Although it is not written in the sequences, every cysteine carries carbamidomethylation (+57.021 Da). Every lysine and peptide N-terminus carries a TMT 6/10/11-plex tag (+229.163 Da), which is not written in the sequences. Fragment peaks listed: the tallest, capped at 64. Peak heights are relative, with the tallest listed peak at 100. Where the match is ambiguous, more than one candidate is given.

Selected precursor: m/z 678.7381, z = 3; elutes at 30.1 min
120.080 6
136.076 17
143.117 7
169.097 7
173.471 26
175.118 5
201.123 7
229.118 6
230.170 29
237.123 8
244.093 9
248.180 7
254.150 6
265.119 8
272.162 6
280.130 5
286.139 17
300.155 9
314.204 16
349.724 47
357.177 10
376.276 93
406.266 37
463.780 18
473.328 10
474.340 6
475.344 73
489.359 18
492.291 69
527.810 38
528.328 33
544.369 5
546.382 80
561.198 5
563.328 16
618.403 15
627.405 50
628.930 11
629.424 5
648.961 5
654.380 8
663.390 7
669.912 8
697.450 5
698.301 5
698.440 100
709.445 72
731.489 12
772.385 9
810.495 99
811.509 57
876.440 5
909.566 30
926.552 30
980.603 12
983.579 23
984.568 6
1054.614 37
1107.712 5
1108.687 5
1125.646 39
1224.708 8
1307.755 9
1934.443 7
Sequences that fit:
* VAQVALN(+0.98)GAAVTYAVK, probability 99%
Modified residues: deamidation on N7
Theoretical neutral mass: 2033.1927 Da
Matched intensity: 64%
Backbone bonds with an ion: 12 of 15
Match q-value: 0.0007
Marked peaks: 136.076 is Y immonium, 201.123 is int(VT), 229.118 is int(LN(+0.98)), 230.170 is whole tag, 237.123 is int(TY-CO), 244.093 is int(N(+0.98)GA), 254.150 is int(AVT-H2O), 265.119 is int(TY), 272.162 is int(AVT), 286.139 is int(LN(+0.98)G), 300.155 is int(ALN(+0.98)), 357.177 is int(ALN(+0.98)G), 376.276 is y1, 475.344 is y2, 528.328 is b3, 546.382 is y3, 627.405 is b4, 698.440 is b5, 709.445 is y4, 810.495 is y5, 909.566 is y6, 926.552 is b7, 980.603 is y7, 983.579 is b8, 1054.614 is b9, 1125.646 is b10, 1224.708 is b11, 1307.755 is b12-H2O

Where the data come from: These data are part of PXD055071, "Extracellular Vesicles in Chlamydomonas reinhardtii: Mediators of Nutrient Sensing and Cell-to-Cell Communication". The analysed material came from Chlamydomonas reinhardtii. Conditions of this sample: material: extracellular vesicles from culture medium. The digest was prepared with trypsin. Acquisition details: instrument Orbitrap Fusion, fragmentation HCD.